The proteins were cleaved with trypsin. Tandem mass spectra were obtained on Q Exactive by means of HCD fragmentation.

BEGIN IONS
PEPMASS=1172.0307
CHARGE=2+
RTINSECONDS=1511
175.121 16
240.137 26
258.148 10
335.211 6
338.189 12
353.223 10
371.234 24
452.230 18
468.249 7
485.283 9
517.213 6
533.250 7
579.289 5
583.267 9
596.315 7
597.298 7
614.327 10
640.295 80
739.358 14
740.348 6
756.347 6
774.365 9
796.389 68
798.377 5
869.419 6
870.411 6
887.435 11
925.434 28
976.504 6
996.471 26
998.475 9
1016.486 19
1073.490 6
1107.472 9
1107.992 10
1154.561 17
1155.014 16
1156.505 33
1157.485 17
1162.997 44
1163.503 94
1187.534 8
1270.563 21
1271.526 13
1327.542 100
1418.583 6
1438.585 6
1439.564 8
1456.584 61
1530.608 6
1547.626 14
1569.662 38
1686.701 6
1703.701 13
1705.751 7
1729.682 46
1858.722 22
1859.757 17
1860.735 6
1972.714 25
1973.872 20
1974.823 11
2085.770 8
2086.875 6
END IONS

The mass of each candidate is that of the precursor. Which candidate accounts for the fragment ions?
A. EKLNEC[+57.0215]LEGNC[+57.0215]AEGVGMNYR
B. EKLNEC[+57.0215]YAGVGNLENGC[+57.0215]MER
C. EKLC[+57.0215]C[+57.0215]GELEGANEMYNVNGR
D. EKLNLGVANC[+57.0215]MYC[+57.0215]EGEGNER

A, which is EKLNEC[+57.0215]LEGNC[+57.0215]AEGVGMNYR. Matching b and y ions: 24 for A, 7 for B, 4 for C and 5 for D.

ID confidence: 99%
Annotated peaks: y1 = 175.121, b2-H2O = 240.137, b2 = 258.148, y2 = 338.189, b3-H2O = 353.223, b3 = 371.234, y3 = 452.230, b4-NH3 = 468.249, int LNEC[+57.0215] = 517.213, y4 = 583.267, b5-H2O = 596.315, b5-NH3 = 597.298, y5 = 640.295, y6 = 739.358, b6-H2O = 756.347, y7 = 796.389, b7-H2O = 869.419, b7-NH3 = 870.411, b7 = 887.435, y8 = 925.434, y9 = 996.471, b8-H2O = 998.475, b8 = 1016.486, b9 = 1073.490, y19++ = 1107.472, y10 = 1156.505, precursor-H2O++ = 1162.997, precursor-NH3++ = 1163.503, b10 = 1187.534, y12 = 1327.542, b12 = 1418.583, y13-H2O = 1438.585, y13-NH3 = 1439.564, y13 = 1456.584, b13-NH3 = 1530.608, b13 = 1547.626, y14 = 1569.662, b15-NH3 = 1686.701, y15 = 1729.682, y16 = 1858.722